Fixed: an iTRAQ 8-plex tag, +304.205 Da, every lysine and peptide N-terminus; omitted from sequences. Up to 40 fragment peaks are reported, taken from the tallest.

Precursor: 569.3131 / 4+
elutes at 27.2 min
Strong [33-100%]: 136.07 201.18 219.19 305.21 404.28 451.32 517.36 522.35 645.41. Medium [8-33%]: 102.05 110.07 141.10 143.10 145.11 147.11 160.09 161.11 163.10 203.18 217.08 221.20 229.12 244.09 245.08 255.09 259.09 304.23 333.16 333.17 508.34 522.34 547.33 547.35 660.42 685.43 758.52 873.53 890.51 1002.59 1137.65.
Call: VIQLDEVGSTNEYAK
ID confidence: near certain, 99%
Modified residues: only the fixed ones; Elemental formula: C86[13C]14H164N24[15N]2O33; Theoretical neutral mass: 2273.2365 Da; Mass error: -5.8 ppm; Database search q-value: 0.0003; From protein: Biotin--protein ligase (TEU_10040, A0A097QVY8); Location: 9-23; Protein's organism: Thermococcus eurythermalis; Neutral mass: 2273.223 Da; Order taken from the database: V7-E12
Fragment matches: 102.05 imm. E, 136.07 imm. Y, 217.08 internal DE-CO, 229.12 internal LD, 244.09 internal NE, 245.08 internal DE, 305.21 cleaved tag, 404.28 b(1), 451.32 y(1), 517.36 b(2), 522.35 y(2), 645.41 b(3), 685.43 y(3), 758.52 b(4), 873.53 b(5), 1002.59 b(6)

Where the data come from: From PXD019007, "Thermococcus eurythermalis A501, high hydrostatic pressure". The sample was obtained from Thermococcus eurythermalis. Quantitative proteomics of the hyperthermophilic, piezophilic archaeon Thermococcus eurythermalis A501 under extreme stresses, here high hydrostatic pressure. Cells grown at 40 MPa (at 85°C and 95°C) were compared with the optimal condition (85°C, pH 7, 2.3% NaCl, 10 MPa), using quadruplicate cultures and 8-plex iTRAQ labelling. Sample details: strain: A501; material: cells; medium: Thermococcales rich medium; genome: CP008887-CP008888. The proteins underwent trypsin digestion. Acquisition was done on TripleTOF 5600.